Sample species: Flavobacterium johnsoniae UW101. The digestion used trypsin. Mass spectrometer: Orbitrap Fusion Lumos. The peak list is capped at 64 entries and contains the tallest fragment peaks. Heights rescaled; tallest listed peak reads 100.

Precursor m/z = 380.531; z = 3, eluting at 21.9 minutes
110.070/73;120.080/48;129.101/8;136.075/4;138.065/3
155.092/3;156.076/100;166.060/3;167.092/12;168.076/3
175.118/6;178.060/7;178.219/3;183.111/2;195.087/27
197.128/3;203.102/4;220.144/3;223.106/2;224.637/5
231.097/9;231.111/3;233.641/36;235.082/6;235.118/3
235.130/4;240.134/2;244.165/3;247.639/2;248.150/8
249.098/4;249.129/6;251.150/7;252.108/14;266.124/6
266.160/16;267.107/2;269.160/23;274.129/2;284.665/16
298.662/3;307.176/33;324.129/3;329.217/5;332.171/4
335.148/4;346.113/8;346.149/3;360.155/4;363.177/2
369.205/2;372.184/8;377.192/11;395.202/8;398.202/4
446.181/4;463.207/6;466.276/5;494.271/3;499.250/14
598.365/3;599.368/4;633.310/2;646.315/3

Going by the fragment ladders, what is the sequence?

Precursor at m/z 380.531 and 3+, hence neutral mass 1138.571 Da.

The y ladder begins at 19.018 (water plus a proton) and is read from the C-terminus:
y1 156.076: +137.058 = H
y2 269.160: +113.084 = L/I
y3 398.202: +129.042 = E
y4 499.250: +101.048 = T
y5 646.315: +147.065 = F
Whole peptide (MH+) minus the last y ion: 493.26 = a gap of unknown composition

b series from the N-terminal end, starting value H+ (1.007):
b2 266.160: +265.153 = maybe H + K; order not shown
b3 395.202: +129.042 = E
b4 494.271: +99.069 = V

The steps fix [265.153]EVFTELH, where a mass stands for residues that they leave open. Read L as L or I.

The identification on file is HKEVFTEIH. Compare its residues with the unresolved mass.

HK weighs 265.154, for the gap of 265.153.
Whole peptide: calculated 1138.577 Da, measured 1138.571.

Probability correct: 99%
Fragment ions: imm(H) (110.070), imm(F) (120.080), y1-18 (138.065), y1 (156.076), int TE-28 (203.102), int TE (231.097), b4(2+) (247.639), b2-18 (248.150), y2-18 (251.150), b2 (266.160), y2 (269.160), b3-18 (377.192), b3 (395.202), y3 (398.202), a4 (466.276), b4 (494.271), y4 (499.250), y5 (646.315)